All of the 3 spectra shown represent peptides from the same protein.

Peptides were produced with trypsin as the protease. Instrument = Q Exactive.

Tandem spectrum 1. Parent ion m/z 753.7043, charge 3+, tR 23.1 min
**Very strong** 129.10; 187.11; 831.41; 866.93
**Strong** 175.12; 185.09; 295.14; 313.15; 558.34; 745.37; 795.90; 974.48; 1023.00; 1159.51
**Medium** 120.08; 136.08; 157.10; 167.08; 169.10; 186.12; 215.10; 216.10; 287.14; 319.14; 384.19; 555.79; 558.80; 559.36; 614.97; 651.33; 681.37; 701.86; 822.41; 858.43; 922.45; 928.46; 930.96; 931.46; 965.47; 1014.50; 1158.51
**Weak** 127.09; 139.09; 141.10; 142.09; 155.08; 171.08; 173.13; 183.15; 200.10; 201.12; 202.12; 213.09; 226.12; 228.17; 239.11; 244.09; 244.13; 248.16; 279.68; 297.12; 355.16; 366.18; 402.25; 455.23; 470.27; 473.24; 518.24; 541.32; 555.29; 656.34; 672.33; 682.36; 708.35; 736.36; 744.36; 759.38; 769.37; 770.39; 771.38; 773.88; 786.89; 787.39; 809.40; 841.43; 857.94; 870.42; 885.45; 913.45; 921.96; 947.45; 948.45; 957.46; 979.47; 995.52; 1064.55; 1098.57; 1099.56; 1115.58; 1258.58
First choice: DVPSQAATSTGEGLSANDNIRR
How sure: 99%
Peak assignments:
831.41 → y16^2+
866.93 → y17^2+
187.11 → a2
795.90 → y15^2+
974.48 → y19^2+
175.12 → y1
295.14 → internal PSQ-H2O
745.37 → y14^2+
313.15 → internal PSQ
1023.00 → y20^2+
185.09 → internal PS
558.34 → y4
157.10 → internal PS-CO
931.46 → y18^2+ M+1
384.19 → internal PSQA
922.45 → y18-NH3^2+
930.96 → y18^2+
651.33 → y12^2+
216.10 → internal SQ
701.86 → y13^2+
928.46 → y8-NH3
858.43 → y17-NH3^2+
965.47 → y19-H2O^2+
1014.50 → y20-NH3^2+
215.10 → b2
822.41 → y16-H2O^2+
167.08 → internal PS-H2O
287.14 → internal SQA
1098.57 → y10-NH3
857.94 → y17-H2O^2+
770.39 → y6-NH3
200.10 → internal QA
541.32 → y4-NH3
226.12 → internal AAT-H2O
787.39 → y15-H2O^2+ M+1
841.43 → y7-NH3
455.23 → internal PSQAA
201.12 → internal LS
921.96 → y18-H2O^2+
736.36 → y14-H2O^2+
279.68 → y4^2+
173.13 → internal LS-CO
786.89 → y15-H2O^2+
1115.58 → y10
656.34 → y5-NH3
244.13 → internal AAT
244.09 → internal GEG
473.24 → y8^2+

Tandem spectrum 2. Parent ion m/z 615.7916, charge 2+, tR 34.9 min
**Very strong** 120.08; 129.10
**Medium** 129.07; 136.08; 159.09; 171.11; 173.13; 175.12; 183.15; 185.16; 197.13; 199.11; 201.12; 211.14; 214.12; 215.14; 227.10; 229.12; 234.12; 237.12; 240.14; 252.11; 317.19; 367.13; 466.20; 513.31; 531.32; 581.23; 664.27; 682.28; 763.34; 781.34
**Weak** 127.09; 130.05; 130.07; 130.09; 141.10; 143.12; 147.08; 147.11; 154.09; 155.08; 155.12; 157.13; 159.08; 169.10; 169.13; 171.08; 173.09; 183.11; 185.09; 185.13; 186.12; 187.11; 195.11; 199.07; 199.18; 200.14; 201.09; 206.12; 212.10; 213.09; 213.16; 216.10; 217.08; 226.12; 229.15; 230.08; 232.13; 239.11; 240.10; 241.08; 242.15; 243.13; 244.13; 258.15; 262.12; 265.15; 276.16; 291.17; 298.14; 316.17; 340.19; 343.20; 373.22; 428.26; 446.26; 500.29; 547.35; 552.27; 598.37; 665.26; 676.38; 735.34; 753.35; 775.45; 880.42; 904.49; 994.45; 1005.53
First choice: HNDVDTVVNFA
How sure: 99%
Peak assignments:
120.08 → imm F
664.27 → b6-H2O
781.34 → b7
682.28 → b6
763.34 → b7-H2O
237.12 → y2
581.23 → b5
252.11 → b2
367.13 → b3
466.20 → b4
880.42 → b8
753.35 → a7
994.45 → b9

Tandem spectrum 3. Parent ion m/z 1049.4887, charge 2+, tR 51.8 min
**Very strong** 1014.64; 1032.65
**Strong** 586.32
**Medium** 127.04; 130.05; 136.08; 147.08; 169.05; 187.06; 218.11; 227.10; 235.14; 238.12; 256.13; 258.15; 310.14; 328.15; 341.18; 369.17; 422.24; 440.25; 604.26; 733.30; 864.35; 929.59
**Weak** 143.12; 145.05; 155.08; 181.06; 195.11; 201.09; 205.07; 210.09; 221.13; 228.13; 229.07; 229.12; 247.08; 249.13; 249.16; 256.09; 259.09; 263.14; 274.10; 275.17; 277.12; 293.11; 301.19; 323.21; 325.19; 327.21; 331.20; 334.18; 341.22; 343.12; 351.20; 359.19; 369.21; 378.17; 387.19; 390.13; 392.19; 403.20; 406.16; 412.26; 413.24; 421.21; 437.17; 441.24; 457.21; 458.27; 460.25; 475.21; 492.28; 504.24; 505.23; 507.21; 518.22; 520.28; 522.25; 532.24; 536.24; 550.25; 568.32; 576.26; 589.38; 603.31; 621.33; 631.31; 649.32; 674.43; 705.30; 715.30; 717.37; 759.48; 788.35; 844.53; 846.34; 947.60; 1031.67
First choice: ESGIYVPETFEEMPGTLAQ
How sure: 99%
Peak assignments:
586.32 → y6
147.08 → y1
238.12 → internal PGT-H2O
218.11 → y2
256.13 → internal PGT
733.30 → internal PETFEE
440.25 → internal PGTLA
136.08 → imm Y
328.15 → internal PET
130.05 → y1-NH3
310.14 → internal PET-H2O
604.26 → internal PETFE
369.17 → b4-H2O
258.15 → internal SGI
274.10 → b3
369.21 → internal PGTL
359.19 → a4
532.24 → b5-H2O
387.19 → b4
550.25 → b5
331.20 → y3
201.09 → y2-NH3
522.25 → a5
568.32 → y6-H2O
621.33 → a6
631.31 → b6-H2O
649.32 → b6
256.09 → b3-H2O
717.37 → y7
507.21 → internal ETFE
334.18 → internal GIY
406.16 → internal FEE
378.17 → internal ETF
390.13 → internal EEM

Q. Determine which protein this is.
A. ATP citrate synthase (AA0117_g248, A0A177DSC4, Alternaria alternata).

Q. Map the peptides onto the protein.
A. DVPSQAATSTGEGLSANDNIRR (5-26), HNDVDTVVNFA (113-123), ESGIYVPETFEEMPGTLAQ (331-349).

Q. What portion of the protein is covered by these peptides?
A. That is 52 of 664 residues, so 8%.